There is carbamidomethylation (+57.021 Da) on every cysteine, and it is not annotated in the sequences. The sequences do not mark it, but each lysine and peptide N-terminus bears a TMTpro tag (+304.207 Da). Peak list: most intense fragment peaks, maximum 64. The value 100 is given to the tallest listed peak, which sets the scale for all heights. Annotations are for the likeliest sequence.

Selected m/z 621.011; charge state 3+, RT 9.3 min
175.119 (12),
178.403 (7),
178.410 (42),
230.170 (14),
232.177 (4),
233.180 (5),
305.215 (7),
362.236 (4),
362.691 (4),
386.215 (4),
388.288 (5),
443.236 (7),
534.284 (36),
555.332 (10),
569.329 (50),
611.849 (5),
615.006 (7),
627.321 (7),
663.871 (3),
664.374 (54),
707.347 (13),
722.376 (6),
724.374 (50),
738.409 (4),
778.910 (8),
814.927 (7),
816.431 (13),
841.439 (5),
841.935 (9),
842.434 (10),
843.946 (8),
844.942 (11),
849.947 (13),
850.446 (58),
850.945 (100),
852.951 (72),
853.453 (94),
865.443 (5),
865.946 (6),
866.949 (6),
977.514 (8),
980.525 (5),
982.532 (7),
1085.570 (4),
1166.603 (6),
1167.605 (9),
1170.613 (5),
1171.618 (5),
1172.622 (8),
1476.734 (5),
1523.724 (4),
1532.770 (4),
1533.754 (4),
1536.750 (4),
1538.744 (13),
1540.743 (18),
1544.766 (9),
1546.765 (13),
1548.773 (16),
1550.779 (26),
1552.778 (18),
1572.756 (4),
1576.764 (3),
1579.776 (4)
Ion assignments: 175.12 = y(1) +R, 386.22 = y(3) +PN, 443.24 = y(4) +G, 627.32 = y(6) +PS, 724.37 = y(7) +P, 362.69 = y(7) 2+, 664.37 = y(11) 2+, 362.24 = b(1) +G, 534.28 = b(3) +GN[Deamidated], 569.33 = b(7) 2+, 738.41 = b(11) 2+, 707.35 = y(7)-NH3, 615.01 = p-H2O 3+, 305.22 = tag ion
Plausible peptides:
1. GGN[Deamidated]GGGKPPSGPNR	high
Mods: deamidation on N3; Elemental formula: C66[13C]14H131N21[15N]4O25; Calculated monoisotopic mass: 1860.0099 Da; Intensity explained: 26%; Backbone bonds with an ion: 7 of 13; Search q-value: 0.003; Protein: Cohesin subunit SA-2 (STAG2, Q8N3U4); Position in protein: 56-69; Protein's organism: Homo sapiens; Observed mass: 1860.011 Da; Order not fixed by the main ion series: G2-N3, G4-K7, P9-S10, P12-N13

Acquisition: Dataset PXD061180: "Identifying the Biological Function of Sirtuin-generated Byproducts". The sample was sourced from Homo sapiens. Conditions of this sample: strain: HCT116; material: cell lysate; extract: soluble fraction after 48-58 °C heat gradient; multiplexed treatments: water control, O-acetyl-ADP-ribose, ADP-ribose, nicotinamide, NAD, AMP (1 mM each). Proteolytic enzyme: trypsin. The instrument in this experiment was Orbitrap Fusion Lumos; ions were fragmented by HCD.